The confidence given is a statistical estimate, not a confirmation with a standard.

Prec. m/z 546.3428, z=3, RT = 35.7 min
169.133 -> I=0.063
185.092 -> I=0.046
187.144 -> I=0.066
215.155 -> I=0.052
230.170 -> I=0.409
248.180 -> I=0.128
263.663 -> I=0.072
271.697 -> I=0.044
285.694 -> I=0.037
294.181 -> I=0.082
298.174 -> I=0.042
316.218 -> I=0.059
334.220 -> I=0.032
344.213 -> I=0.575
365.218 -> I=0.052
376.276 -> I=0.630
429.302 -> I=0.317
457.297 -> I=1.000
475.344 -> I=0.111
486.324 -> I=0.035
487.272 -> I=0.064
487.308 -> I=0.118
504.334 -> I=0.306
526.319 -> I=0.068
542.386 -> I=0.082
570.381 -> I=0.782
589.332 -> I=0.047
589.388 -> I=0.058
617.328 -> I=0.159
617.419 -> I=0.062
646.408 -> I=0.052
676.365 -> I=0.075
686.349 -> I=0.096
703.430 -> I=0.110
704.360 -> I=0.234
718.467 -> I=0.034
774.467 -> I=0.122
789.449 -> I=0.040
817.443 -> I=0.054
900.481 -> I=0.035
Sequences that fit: {"[TMT6plex]-NLIPPVAGGNVK[TMT6plex]": "secure"}
Modifications: a TMT 6/10/11-plex tag on the N-terminus and a TMT 6/10/11-plex tag on K12
Theoretical neutral mass: 1636.0078 Da
Mass error: -0.7 ppm
Backbone bonds with an ion: 9 of 11
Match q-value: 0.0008
Neutral mass: 1636.007 Da
Residues the ladder does not order: P4-V6
Annotation: 230.170 -> cleaved tag, 294.181 -> internal PPV, 316.218 -> a1, 344.213 -> b1, 365.218 -> internal PPVA, 376.276 -> y1, 429.302 -> a2, 457.297 -> b2, 475.344 -> y2, 542.386 -> a3, 570.381 -> b3, 589.388 -> y3, 646.408 -> y4, 703.430 -> y5, 774.467 -> y6

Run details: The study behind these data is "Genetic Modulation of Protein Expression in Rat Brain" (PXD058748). Sample: Rattus norvegicus. The sample: material: whole brain. Protease: trypsin. Peptides were fragmented with HCD and the spectra were recorded on Orbitrap Fusion.